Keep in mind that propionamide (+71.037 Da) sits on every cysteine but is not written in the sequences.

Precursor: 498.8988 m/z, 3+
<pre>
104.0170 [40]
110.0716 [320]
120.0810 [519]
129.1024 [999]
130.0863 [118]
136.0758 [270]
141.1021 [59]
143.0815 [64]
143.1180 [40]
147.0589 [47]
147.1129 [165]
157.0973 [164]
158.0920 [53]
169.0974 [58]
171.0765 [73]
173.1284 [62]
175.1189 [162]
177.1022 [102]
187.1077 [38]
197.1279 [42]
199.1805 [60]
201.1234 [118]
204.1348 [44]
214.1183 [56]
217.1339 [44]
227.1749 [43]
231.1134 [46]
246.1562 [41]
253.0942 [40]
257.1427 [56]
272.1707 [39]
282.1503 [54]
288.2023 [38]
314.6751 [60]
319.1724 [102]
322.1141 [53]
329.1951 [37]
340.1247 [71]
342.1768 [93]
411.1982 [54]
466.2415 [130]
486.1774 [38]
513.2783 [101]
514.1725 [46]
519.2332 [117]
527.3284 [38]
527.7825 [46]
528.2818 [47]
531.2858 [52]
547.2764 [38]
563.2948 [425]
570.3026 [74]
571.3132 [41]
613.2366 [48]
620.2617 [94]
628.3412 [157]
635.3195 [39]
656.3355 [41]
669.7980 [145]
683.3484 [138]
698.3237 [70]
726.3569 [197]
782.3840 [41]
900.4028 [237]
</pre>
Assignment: GVVSDHCYPFSGR
Conf.: 99%
Chemical formula: C65H95N19O20S
Error: +1.6 ppm
Share of listed intensity explained: 62%
Backbone bonds with an ion: 9 of 12
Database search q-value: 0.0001
From protein: Tubulointerstitial nephritis antigen-like (TINAGL1, Q9GZM7)
Organism: Homo sapiens
Neutral mass: 1493.675 Da
Peak identities:
<pre>
104.0170 [40] ?
110.0716 [320] Imm-H
120.0810 [519] Imm-F
129.1024 [999] a2
130.0863 [118] ?
136.0758 [270] Imm-Y
141.1021 [59] ?
143.0815 [64] ?
143.1180 [40] ?
147.0589 [47] ?
147.1129 [165] ?
157.0973 [164] b2
158.0920 [53] y1-NH3
169.0974 [58] internal VS-H2O
171.0765 [73] ?
173.1284 [62] ?
175.1189 [162] y1
177.1022 [102] ?
187.1077 [38] internal VS
197.1279 [42] ?
199.1805 [60] ?
201.1234 [118] ?
204.1348 [44] ?
214.1183 [56] ?
217.1339 [44] ?
227.1749 [43] ?
231.1134 [46] ?
246.1562 [41] ?
253.0942 [40] internal DH
257.1427 [56] ?
272.1707 [39] ?
282.1503 [54] y5^2
288.2023 [38] ?
314.6751 [60] ?
319.1724 [102] y3
322.1141 [53] internal SDH-H2O
329.1951 [37] ?
340.1247 [71] internal SDH
342.1768 [93] ?
411.1982 [54] ?
466.2415 [130] y4
486.1774 [38] ?
513.2783 [101] ?
514.1725 [46] internal SDHC
519.2332 [117] y8^2
527.3284 [38] ?
527.7825 [46] ?
528.2818 [47] ?
531.2858 [52] ?
547.2764 [38] ?
563.2948 [425] y5
570.3026 [74] ?
571.3132 [41] ?
613.2366 [48] ?
620.2617 [94] y10^2
628.3412 [157] ?
635.3195 [39] ?
656.3355 [41] ?
669.7980 [145] y11^2
683.3484 [138] ?
698.3237 [70] ?
726.3569 [197] y6
782.3840 [41] ?
900.4028 [237] y7
</pre>

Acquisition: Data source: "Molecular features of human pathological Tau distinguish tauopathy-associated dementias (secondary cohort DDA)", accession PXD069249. The material is from Homo sapiens. Experimental condition: material: brain tissue, Brodmann area 39; extract: sarkosyl-insoluble fraction; clinical group: progressive supranuclear palsy. Peptides were produced with trypsin as the protease. The instrument in this experiment was Q Exactive HF; ions were fragmented by HCD.